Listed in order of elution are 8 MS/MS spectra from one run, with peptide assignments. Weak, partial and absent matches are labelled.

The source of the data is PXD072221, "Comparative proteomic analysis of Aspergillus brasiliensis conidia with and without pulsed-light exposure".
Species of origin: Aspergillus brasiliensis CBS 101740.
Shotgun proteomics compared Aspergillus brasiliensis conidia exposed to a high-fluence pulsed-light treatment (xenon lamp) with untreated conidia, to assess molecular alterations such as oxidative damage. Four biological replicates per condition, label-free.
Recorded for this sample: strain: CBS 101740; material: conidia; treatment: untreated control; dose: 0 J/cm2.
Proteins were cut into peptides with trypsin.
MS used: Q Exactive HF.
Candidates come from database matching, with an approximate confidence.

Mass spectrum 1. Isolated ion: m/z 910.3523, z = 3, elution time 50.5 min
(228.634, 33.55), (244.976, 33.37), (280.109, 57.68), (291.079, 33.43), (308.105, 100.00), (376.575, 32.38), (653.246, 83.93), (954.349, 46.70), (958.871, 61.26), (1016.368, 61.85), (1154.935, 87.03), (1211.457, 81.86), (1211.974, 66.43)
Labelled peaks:
280.109 a2
308.105 b2
653.246 y5
954.349 y7
958.871 y14++
1016.368 y15++
1154.935 y17++
1211.457 y18++
Top hit: FC(cam)INYDTNC(cam)RNW(ox)DWDAC(cam)SC(cam)R
Match confidence: less likely
Lower-ranked matches: none

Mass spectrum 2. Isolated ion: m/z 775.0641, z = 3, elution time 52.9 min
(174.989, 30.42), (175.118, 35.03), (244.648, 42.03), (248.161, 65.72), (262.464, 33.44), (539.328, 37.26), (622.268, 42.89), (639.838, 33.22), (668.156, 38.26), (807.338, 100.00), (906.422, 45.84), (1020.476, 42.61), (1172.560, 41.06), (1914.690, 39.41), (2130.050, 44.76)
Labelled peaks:
248.161 y2
622.268 y6
807.338 y8
906.422 y9
1020.476 y10
1172.560 y12-H2O
Top hit: NKLYLDSQGLGLNVNAGSDDTK isolated at M+1
Match confidence: about even
Lower-ranked matches: none

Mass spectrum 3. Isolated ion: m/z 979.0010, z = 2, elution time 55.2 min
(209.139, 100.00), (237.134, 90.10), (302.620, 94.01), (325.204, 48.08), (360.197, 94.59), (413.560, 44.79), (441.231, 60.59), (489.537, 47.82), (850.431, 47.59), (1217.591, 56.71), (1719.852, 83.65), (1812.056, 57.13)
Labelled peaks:
209.139 a2
237.134 b2
360.197 y3
441.231 b4
1719.852 y17
Top hit: HVGFSLVGVQGADITDGQR isolated at M+1
Match confidence: about even
Lower-ranked matches: none

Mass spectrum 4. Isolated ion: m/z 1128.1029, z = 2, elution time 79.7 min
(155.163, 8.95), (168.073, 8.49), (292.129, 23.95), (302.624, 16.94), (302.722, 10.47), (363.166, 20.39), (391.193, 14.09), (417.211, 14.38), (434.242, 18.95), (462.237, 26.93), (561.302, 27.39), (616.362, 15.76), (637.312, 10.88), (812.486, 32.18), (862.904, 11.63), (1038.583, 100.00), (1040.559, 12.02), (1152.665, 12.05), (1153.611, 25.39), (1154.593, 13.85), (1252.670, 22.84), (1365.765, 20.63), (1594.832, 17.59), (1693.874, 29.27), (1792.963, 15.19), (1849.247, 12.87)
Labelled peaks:
292.129 b3
363.166 b4
434.242 a5
462.237 b5
561.302 b6
616.362 y5
812.486 y7
1038.583 y9
1153.611 y10
1252.670 y11
1365.765 y12
1594.832 y14
1792.963 y16
Top hit: YGAAVVVNDLVDPEPVVQEIK isolated at M+1
Match confidence: almost certain
Lower-ranked matches: none
Modified residues: none
Monoisotopic mass: 2253.1893 Da
Matched intensity: 68%
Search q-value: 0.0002
Source protein: Peroxisomal hydratase-dehydrogenase-epimerase (ASPBRDRAFT_36029, A0A1L9UYQ0)
Organism: Aspergillus brasiliensis
Stretches of unproven order: Y1-A3, N8-D9, P13-E14, P15-V16, V17-K21

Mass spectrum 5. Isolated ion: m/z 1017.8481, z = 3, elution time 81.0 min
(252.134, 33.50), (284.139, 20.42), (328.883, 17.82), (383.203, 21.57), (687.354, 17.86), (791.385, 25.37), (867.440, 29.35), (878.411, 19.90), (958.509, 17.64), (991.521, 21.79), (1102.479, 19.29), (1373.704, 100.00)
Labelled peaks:
284.139 PW internal
383.203 PWV internal
687.354 y13++
791.385 y8
867.440 b9
878.411 y9
991.521 y10
1373.704 y13
Top hit: IVDNSPAAVDPSEPATIPWVLSGTSDNVAK isolated at M+1
Match confidence: about even
Lower-ranked matches: none

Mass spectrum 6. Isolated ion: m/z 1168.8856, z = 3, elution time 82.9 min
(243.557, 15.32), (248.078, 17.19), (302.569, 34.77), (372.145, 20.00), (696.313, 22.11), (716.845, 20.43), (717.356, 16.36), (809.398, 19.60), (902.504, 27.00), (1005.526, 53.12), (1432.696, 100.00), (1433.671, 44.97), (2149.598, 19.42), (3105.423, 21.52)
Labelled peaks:
696.313 y6
716.845 y13++
809.398 y7
1005.526 y9
1432.696 y13
Top hit: ILTSQTFSPC(cam)PDYM(ox)FGPIPDTNPVLTGEDFK isolated at M+1
Match confidence: about even
Lower-ranked matches: none

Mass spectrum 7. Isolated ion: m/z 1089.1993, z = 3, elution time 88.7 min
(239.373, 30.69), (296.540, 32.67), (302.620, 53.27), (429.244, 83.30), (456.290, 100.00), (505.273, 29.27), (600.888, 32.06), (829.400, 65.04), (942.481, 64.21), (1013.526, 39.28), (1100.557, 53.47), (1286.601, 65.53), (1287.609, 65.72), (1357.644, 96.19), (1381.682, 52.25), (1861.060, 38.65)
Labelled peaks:
456.290 y4
829.400 y7
942.481 y8
1013.526 y9
1100.557 y10
1286.601 y12
1287.609 y12 isotope
1357.644 y13
Top hit: LDNLNSSFC(cam)ATVGLIDSVADASALDEEPAIR isolated at M+2
Match confidence: about even
Lower-ranked matches: none

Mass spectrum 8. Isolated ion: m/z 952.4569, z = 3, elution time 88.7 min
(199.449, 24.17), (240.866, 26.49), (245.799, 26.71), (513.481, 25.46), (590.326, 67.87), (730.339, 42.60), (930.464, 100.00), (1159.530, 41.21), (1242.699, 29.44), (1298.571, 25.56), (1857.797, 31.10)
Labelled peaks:
590.326 y6
730.339 b7
930.464 y9
1159.530 y11
Top hit: IGMADELIPYFSVAWNDPENPAAGFK isolated at M+3
Match confidence: about even
Lower-ranked matches: none